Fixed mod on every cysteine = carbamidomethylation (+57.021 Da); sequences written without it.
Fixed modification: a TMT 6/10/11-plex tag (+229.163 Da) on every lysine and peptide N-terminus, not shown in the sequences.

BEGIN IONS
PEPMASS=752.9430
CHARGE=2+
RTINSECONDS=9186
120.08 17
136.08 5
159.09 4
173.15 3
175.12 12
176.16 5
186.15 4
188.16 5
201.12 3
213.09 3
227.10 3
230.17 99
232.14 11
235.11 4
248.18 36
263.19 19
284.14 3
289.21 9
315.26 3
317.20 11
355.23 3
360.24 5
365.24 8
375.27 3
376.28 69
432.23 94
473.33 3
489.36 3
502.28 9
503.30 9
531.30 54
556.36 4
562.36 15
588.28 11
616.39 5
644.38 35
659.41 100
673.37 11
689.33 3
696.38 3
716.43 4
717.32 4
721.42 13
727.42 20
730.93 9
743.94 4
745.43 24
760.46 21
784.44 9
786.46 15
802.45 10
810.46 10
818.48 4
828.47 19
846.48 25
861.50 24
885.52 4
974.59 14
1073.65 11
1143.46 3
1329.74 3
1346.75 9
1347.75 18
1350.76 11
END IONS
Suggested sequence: SDVLTTPWK
Conf.: 99%
Competing matches: none in contention
PTMs: only the fixed ones; Formula: C64[13C]8H115N13[15N]2O19; Calculated mass: 1503.8703 Da; Precursor error: +0.8 ppm; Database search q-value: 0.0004; Organism: Homo sapiens; Measured neutral mass: 1503.871 Da; Order not shown by the fragments: none
Fragment matches: 159.09 (imm(W)) | 230.17 (cleaved tag) | 284.14 (internal PW) | 289.21 (a1) | 317.20 (b1) | 376.28 (y1) | 432.23 (b2) | 503.30 (a3) | 531.30 (b3) | 562.36 (y2) | 616.39 (a4) | 644.38 (b4) | 659.41 (y3) | 727.42 (b5-H2O) | 743.94 (precursor-H2O^2+) | 745.43 (b5) | 760.46 (y4) | 818.48 (a6) | 828.47 (b6-H2O) | 846.48 (b6) | 861.50 (y5) | 974.59 (y6) | 1073.65 (y7)

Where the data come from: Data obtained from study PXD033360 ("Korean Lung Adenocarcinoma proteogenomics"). Sample species: Homo sapiens. Conditions of this sample: material: lung tissue; clinical group: never-smoker lung adenocarcinoma without EGFR or ALK alteration; extract: tryptic peptides, high-pH reversed-phase fraction, global proteome; fraction: 14. The proteins had been digested by trypsin. Fragmentation: HCD; instrument: Q Exactive.